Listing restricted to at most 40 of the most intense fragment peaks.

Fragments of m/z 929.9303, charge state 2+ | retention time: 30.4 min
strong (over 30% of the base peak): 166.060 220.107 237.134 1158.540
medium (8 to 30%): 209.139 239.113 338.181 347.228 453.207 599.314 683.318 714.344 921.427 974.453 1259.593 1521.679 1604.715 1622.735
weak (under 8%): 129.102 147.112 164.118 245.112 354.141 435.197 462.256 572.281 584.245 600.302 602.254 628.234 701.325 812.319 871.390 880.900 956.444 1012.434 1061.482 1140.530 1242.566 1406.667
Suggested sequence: VHTDFTPSPYDHDSLK
ID confidence: 0.99
Theoretical neutral mass: 1857.8533 Da
Error: -3.9 ppm
Species: Homo sapiens
Residues the ladder does not order: V1-H2, P9-Y10, S14-L15
Labelled peaks:
  147.112 y1
  347.228 y3
  462.256 y4
  599.314 y5
  714.344 y6
  974.453 y8
  1061.482 y9
  1158.540 y10
  1259.593 y11
  1406.667 y12
  1521.679 y13
  1622.735 y14
  237.134 b2
  338.181 b3
  453.207 b4
  701.325 b6
  129.102 y1-H2O
  956.444 y8-H2O
  1140.530 y10-H2O
  1604.715 y14-H2O
  871.390 y15-H2O^2+
  435.197 b4-H2O
  683.318 b6-H2O
  209.139 a2
  921.427 prec-NH3^2+
  239.113 HT internal
  354.141 HTD internal
  628.234 PYDHD internal

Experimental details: This sample is of Homo sapiens origin. Conditions of this sample: clinical group: rheumatoid arthritis; material: CD4+ T cells; treatment: tocilizumab; time: 4 months; method: LC-MS/MS Q Exactive. For digestion, trypsin was used. Peptide fragmentation: HCD.